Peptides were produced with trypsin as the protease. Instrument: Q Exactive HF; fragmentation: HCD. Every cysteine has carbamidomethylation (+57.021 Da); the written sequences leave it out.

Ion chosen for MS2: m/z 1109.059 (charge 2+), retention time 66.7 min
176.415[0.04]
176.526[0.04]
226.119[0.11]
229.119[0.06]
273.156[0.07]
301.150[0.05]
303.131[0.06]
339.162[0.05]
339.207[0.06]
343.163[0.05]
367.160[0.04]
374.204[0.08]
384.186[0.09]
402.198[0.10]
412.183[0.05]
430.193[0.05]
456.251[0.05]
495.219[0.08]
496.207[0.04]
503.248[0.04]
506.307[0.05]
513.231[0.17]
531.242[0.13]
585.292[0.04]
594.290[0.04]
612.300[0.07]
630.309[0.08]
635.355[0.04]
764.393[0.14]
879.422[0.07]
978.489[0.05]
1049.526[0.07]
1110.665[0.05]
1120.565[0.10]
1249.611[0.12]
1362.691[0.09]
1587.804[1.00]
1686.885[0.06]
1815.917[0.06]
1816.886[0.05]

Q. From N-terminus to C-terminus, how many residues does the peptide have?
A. The peptide has 21 residues.

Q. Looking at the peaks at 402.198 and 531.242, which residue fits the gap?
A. The peaks are 129.044 apart, matching glutamate (E) with residue mass 129.043.

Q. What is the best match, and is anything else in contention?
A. TSGGVEVPQIEAAVDEELARF, high, 99%

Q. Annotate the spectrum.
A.
int. PQ: 226.119
int. VE: 229.119
int. SGGV: 301.150
b4: 303.131
int. GGVE: 343.163
a5: 374.204
b5-H2O: 384.186
b5: 402.198
a6: 503.248
y4: 506.307
b6-H2O: 513.231
b6: 531.242
b7-H2O: 612.300
b7: 630.309
y5: 635.355
y6: 764.393
y7: 879.422
y8: 978.489
y9: 1049.526
y10: 1120.565
y11: 1249.611
y12: 1362.691
y14: 1587.804
y15: 1686.885
y16: 1815.917

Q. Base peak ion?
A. For m/z 1587.804, the assignment is y14: the last 14 residues (PQIEAAVDEELARF), charge 1+.

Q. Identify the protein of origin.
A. Insulinase family protein (OGH68_27895, A0ABY6ID21), residues 327 to 347.

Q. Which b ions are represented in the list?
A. b4, b5, b6 and b7.